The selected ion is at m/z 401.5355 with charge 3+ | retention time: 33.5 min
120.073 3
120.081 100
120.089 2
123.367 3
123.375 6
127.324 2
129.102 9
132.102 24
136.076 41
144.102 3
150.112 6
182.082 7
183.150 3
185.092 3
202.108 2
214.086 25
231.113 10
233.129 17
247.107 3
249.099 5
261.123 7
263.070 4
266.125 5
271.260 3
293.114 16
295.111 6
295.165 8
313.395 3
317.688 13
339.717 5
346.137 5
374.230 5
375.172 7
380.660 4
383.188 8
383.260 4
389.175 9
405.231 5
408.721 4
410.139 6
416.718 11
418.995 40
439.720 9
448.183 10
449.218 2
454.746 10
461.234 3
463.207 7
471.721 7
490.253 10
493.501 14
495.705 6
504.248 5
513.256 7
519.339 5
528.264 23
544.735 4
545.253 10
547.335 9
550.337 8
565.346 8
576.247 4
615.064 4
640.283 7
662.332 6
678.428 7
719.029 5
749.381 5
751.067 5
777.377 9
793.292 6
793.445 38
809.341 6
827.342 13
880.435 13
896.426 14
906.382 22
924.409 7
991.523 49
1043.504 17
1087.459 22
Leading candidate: FM(+15.99)DDKRVYI 99%
Modified residues: oxidation on M2; Molecular formula: C54H83N13O16S; Theoretical neutral mass: 1201.5801 Da; Precursor error: +3.8 ppm; Bond coverage: 7 of 8; Organism: Homo sapiens; Stretches of unproven order: R6-V7
Ions assigned: 132.102 y1, 295.165 y2, 550.337 y4, 678.428 y5, 339.717 y5^2+, 793.445 y6, 454.746 y7^2+, 528.264 y8^2+, 295.111 b2, 410.139 b3, 991.523 y8-64, 231.113 b2-64, 346.137 b3-64, 547.335 KRVY internal, 120.081 Imm-F, 136.076 Imm-Y

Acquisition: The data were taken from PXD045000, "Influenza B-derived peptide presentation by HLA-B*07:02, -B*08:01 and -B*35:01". Sample from Homo sapiens. Sample conditions: strain: C1R.B*35:01; material: B-lymphoblastoid cells; genotype: transfected with HLA-B*35:01; treatment: uninfected; extract: HLA class I peptides immunopurified with W6/32 antibody; fraction: pool 9. Take into account that no protease digestion was applied to these peptides. The experiment used Q Exactive as its mass spectrometer.